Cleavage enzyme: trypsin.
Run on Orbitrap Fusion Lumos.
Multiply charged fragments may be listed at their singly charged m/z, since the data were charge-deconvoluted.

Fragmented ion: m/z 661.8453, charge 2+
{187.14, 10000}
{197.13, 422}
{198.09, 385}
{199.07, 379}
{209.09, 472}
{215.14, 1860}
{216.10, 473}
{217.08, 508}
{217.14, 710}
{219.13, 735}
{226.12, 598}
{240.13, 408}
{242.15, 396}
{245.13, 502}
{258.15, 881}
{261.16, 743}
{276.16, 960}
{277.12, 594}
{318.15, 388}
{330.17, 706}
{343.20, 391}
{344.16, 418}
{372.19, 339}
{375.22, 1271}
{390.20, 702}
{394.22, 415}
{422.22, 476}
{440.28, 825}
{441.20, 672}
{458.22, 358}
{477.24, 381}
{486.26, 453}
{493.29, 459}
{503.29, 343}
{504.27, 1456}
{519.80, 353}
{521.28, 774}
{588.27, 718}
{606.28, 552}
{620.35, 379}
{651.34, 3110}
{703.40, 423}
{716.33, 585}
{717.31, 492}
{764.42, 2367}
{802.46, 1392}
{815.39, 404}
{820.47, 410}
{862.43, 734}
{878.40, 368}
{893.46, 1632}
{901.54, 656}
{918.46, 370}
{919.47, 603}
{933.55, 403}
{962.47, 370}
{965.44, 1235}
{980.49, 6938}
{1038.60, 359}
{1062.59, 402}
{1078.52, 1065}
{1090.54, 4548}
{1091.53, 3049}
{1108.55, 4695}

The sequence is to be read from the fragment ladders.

From precursor m/z 661.8453 and charge 2+, the neutral mass comes to 1321.676 Da.

y series (read from the C-terminus; start 19.018, water plus a proton):
y2 276.16: +257.14 = a gap (could be E + K, or R + T, in either order)
y3 375.22: +99.06 = V
y4 504.27: +129.05 = E
y5 651.34: +147.07 = F
y6 764.42: +113.08 = L/I
y7 893.46: +129.04 = E
y8 980.49: +87.03 = S
y9 1108.55: +128.06 = Q
Step from the last y ion to MH+: 214.13 = a gap (could be L/I + T, in either order)

b series | from N-terminus | start H+ (1.007):
b2 215.14: +214.13 = a gap (could be L/I + T, in either order)
b3 343.20: +128.06 = Q

So far the sequence reads {214.13}QSELFEV{257.14}, with masses in place of the unread parts. Read L as L or I.

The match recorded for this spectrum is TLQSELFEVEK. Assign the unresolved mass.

Gap 214.13 -> TL (214.132)
Gap 257.14 -> EK (257.138)
The whole peptide comes to 1321.677 Da, against 1321.676 measured.

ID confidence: secure
Ion assignments: 187.14 a2+ | 197.13 b2-H2O+ | 198.09 internal QS-H2O | 199.07 internal SE-H2O | 215.14 b2+ | 216.10 internal QS | 217.08 internal SE | 242.15 internal LQ | 258.15 y2-H2O+ | 276.16 y2+ | 277.12 internal FE | 330.17 internal SEL | 343.20 b3+ | 372.19 internal ELF-H2O | 375.22 y3+ | 390.20 internal ELF | 458.22 internal LQSE | 477.24 internal SELF | 486.26 y4-H2O+ | 504.27 y4+ | 651.34 y5+ | 764.42 y6+ | 893.46 y7+ | 980.49 y8+ | 1090.54 y9-H2O+ | 1091.53 y9-NH3+ | 1108.55 y9+